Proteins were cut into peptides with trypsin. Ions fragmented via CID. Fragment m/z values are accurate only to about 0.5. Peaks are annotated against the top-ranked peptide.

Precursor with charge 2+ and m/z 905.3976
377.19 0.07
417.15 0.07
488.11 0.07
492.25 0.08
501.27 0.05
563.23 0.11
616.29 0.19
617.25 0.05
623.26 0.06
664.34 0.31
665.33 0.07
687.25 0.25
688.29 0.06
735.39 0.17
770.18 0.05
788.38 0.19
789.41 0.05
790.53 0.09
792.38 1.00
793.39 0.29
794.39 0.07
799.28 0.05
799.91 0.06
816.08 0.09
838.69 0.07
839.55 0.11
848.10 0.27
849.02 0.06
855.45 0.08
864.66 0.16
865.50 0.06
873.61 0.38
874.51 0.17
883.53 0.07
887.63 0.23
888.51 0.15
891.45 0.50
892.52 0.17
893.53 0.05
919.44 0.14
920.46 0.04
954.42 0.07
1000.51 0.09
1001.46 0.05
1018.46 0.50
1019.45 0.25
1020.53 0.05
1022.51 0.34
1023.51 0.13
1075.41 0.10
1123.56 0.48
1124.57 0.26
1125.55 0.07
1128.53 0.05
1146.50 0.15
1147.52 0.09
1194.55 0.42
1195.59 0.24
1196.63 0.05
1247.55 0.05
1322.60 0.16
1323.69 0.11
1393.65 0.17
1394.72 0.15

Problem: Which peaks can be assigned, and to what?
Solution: y3 = 377.19, b4 = 417.15, b5 = 488.11, y4 = 492.25, y5 = 563.23, b6 = 616.29, b6 iso1 = 617.25, y6 = 664.34, y6 iso1 = 665.33, b7 = 687.25, b7 iso1 = 688.29, y7 = 735.39, b8 = 788.38, b8 iso1 = 789.41, y16-H2O++ = 790.53, y8 = 792.38, y8 iso1 = 793.39, y16++ = 799.28, y17++ = 848.10, y9 = 891.45, y9 iso1 = 892.52, b9 = 919.44, b9 iso1 = 920.46, b10-H2O = 1000.51, b10 = 1018.46, b10 iso1 = 1019.45, y10 = 1022.51, y10 iso1 = 1023.51, b11 = 1075.41, y11 = 1123.56, y11 iso1 = 1124.57, b12-H2O = 1128.53, b12 = 1146.50, b12 iso1 = 1147.52, y12 = 1194.55, y12 iso1 = 1195.59, b13 = 1247.55, y13 = 1322.60, y13 iso1 = 1323.69, y14 = 1393.65, y14 iso1 = 1394.72

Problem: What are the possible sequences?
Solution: DPGM[Oxidation]AQATMVGATADAMR (0.99)

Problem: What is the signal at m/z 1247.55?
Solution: The peak at m/z 1247.55 is the ion b13, which here means the first 13 residues (DPGMAQATMVGAT), charge 1+.

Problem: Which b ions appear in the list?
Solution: b4, b5, b6, b7, b8, b9, b10, b11, b12 and b13.